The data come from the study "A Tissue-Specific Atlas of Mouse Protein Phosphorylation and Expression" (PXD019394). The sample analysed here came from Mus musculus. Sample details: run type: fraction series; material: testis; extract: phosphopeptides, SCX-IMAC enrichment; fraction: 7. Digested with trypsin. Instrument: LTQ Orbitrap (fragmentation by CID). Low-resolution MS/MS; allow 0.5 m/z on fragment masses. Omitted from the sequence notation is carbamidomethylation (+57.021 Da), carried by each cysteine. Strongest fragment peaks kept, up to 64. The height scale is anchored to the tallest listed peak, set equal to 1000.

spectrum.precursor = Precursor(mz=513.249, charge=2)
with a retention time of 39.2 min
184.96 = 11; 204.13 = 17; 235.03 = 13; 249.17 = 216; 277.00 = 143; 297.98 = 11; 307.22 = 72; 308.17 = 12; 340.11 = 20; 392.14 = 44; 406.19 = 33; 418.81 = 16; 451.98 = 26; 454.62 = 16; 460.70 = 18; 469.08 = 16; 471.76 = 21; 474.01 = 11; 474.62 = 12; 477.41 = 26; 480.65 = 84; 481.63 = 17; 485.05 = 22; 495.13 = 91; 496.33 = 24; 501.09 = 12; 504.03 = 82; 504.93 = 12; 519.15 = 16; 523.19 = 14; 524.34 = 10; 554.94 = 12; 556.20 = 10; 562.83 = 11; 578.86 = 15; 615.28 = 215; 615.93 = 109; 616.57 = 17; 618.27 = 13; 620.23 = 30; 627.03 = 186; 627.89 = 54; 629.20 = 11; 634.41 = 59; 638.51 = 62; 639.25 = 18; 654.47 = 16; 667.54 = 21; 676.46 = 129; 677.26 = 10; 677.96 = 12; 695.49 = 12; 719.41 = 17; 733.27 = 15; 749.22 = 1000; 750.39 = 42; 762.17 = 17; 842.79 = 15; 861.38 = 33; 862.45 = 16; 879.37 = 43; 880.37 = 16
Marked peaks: 249.17 = a2, 277.00 = b2, 392.14 = b3, 406.19 = y3, 504.03 = precursor-H2O^2+, 620.23 = b5, 634.41 = y5, 749.22 = y6, 750.39 = y6 isotope, 861.38 = b7-H2O, 862.45 = b7-H2O isotope, 879.37 = b7, 880.37 = b7 isotope
First choice: YLDDLCVK (confidence 99%)
PTMs: only the fixed ones
Molecular formula: C45H72N10O15S
Calculated mass: 1024.4899 Da
From protein: HORMA domain-containing protein 1 (Hormad1, Q9D5T7)
Taxon: Mus musculus
Precursor neutral mass: 1024.483 Da
Order taken from the database: Y1-L2, D4-L5, C6-V7